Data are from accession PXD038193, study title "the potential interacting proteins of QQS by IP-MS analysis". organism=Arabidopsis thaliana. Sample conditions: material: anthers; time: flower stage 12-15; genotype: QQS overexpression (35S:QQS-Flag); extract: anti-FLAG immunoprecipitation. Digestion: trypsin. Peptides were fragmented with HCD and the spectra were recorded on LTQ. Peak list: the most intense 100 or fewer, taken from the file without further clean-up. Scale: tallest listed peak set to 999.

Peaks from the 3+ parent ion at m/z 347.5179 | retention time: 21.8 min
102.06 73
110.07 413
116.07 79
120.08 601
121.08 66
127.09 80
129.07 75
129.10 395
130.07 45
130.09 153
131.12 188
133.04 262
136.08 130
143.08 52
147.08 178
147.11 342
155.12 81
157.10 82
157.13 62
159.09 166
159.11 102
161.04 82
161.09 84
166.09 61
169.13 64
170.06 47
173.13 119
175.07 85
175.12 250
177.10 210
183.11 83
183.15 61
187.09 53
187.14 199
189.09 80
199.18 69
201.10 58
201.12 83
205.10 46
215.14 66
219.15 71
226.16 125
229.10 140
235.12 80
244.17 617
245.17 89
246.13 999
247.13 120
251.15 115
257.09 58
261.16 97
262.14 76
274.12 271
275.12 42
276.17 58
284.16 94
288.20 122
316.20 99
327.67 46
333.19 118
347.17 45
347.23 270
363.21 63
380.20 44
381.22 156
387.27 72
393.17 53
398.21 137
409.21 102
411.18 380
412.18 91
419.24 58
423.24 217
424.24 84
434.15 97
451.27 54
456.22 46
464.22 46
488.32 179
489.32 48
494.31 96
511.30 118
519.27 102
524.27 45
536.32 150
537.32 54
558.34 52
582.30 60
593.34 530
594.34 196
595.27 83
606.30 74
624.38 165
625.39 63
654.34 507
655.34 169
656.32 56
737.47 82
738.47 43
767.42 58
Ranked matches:
1) IC(+57.02)IC(+57.02)IHPK (confident, 99%)
Mods: carbamidomethylation on C2 and carbamidomethylation on C4
Calculated mass: 1039.5307 Da
Error: +1.1 ppm
Intensity explained: 40%
Cleavages seen: 6 of 7
Measured neutral mass: 1039.532 Da
Marked peaks: y1 147.11; y2 244.17; y3 381.22; y4 494.31; y5 654.34; y5++ 327.67; y6 767.42; b2 274.12; y1-H2O 129.10; y1-NH3 130.09; y2-H2O 226.16; y3-H2O 363.21; a2 246.13; C(+57.02)IH internal 411.18; C(+57.02)IC(+57.02) internal 434.15; IC(+57.02)IH internal 524.27; imm. H 110.07; imm. C(cam) 133.04; y2 isotope 245.17; a2 isotope 247.13; b2 isotope 275.12; C(+57.02)IH internal isotope 412.18; y5 isotope 655.34